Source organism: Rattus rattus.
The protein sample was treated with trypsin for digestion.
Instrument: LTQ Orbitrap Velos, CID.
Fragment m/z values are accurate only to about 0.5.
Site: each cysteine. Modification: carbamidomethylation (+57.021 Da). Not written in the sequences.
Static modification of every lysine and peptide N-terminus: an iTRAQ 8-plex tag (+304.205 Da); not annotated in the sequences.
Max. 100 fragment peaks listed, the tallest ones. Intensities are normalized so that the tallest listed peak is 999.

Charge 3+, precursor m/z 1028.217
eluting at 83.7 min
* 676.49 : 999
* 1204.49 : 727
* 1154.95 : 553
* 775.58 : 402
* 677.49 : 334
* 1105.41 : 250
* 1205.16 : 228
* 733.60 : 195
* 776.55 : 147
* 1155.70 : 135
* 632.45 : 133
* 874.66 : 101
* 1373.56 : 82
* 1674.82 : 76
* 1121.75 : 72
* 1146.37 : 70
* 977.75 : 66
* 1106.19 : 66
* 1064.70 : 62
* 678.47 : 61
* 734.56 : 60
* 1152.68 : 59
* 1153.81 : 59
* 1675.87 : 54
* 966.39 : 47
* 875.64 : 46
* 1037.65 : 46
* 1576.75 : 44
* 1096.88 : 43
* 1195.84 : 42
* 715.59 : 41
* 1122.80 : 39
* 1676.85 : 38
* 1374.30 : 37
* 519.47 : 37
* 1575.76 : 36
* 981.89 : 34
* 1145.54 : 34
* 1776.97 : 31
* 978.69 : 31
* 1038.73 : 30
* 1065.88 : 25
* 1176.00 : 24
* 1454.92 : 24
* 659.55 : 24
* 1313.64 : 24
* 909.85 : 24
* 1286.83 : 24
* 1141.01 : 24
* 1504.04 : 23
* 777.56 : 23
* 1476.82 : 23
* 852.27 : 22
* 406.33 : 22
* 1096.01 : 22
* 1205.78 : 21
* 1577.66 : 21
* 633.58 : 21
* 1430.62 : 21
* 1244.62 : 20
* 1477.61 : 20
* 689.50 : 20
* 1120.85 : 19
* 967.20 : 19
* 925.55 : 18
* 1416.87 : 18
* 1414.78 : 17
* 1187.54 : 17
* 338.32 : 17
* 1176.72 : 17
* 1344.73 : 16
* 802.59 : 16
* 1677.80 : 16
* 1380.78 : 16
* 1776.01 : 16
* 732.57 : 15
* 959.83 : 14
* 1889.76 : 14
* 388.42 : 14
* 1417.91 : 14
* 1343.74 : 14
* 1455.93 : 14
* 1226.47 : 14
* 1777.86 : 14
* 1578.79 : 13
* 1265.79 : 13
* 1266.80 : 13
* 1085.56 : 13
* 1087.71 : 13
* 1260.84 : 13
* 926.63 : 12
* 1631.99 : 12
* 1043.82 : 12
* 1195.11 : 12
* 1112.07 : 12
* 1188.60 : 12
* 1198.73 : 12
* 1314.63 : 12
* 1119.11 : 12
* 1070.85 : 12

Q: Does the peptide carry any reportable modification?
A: None to report.

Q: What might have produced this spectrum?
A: TILTPFSGPPTSQADLDYVVPQIYR [0.99]

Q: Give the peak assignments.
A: 406.33 b1, 519.47 b2, 632.45 b3, 659.55 y5-NH3, 676.49 y5, 677.49 y5 iso1, 715.59 b4-H2O, 733.60 b4, 734.56 b4 iso1, 775.58 y6, 776.55 y6 iso1, 852.27 b14++, 874.66 y7, 977.75 b6, 978.69 b6 iso1, 981.89 y17++, 1037.65 y8, 1038.73 y8 iso1, 1064.70 b7, 1065.88 b7 iso1, 1105.41 b18++, 1121.75 b8, 1122.80 b8 iso1, 1152.68 y9, 1154.95 b19++, 1204.49 b20++, 1373.56 b23++, 1454.92 b24++, 1504.04 b12, 1631.99 b13